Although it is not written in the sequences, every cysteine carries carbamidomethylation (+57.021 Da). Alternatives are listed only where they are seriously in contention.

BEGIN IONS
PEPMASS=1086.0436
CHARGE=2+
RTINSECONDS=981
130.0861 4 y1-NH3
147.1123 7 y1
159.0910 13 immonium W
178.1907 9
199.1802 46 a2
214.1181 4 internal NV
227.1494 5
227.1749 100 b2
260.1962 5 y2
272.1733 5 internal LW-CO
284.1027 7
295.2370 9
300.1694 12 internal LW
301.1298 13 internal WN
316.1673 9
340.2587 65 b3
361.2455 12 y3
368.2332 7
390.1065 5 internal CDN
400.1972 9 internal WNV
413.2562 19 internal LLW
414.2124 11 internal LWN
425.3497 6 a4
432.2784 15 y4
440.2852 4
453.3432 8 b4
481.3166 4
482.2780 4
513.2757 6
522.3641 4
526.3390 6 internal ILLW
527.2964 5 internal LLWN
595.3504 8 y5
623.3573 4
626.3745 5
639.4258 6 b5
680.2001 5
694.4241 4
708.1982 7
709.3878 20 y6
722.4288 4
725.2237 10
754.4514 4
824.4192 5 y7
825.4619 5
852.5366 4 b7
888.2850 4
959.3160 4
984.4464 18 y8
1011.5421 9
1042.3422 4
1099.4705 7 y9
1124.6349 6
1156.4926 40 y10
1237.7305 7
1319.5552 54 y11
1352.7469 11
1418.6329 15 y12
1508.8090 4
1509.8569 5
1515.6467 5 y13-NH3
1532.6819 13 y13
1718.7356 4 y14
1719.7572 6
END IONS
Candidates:
1. LILLWNVYGDCDNYATLK | 99%
Modifications: only the fixed ones | Molecular formula: C100H151N23O29S | Monoisotopic mass: 2170.0769 Da | Mass error: -1.9 ppm | Bond coverage: 16 of 17 | Precursor neutral mass: 2170.073 Da | Order not shown by the fragments: none

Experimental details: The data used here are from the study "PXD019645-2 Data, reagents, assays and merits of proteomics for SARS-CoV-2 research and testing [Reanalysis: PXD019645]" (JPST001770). The sample was digested using trypsin. MS used: Orbitrap Fusion Lumos.